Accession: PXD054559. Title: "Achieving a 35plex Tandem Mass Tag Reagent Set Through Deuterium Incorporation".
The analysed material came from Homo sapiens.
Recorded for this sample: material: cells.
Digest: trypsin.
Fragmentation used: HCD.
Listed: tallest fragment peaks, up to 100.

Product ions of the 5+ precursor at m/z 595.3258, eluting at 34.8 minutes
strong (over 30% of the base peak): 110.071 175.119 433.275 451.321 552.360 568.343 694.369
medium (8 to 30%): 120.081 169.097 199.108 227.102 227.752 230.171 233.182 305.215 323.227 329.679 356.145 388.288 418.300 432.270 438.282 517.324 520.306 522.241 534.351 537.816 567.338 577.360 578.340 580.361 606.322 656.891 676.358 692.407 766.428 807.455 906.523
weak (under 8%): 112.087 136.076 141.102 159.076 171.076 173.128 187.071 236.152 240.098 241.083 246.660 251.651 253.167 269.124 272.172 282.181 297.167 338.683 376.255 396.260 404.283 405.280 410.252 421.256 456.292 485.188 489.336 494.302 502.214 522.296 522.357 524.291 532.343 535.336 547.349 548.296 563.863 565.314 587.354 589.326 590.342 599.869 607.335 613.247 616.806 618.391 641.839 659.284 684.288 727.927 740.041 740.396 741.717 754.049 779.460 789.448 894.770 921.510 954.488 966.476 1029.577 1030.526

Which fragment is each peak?
305.22 is intact tag | 356.15 is int(PEE) | 451.32 is y1+ | 485.19 is int(PEEE) | 520.31 is b2+ | 580.36 is y2+ | 589.33 is b3-H2O+ | 599.87 is y5++ | 607.34 is b3+ | 613.25 is int(PEEEQ) | 618.39 is int(ANK[TMTpro]) | 656.89 is y6++ | 676.36 is b4-H2O+ | 684.29 is int(PEEEQA) | 692.41 is y7++ | 694.37 is b4+ | 727.93 is y8++ | 766.43 is y4+ | 779.46 is a5+ | 789.45 is b5-H2O+ | 807.46 is b5+ | 906.52 is b6+

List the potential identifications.
[TMTpro]-SQSSIVPEEEQAANK[TMTpro]GEEK[TMTpro] (very high, 99%)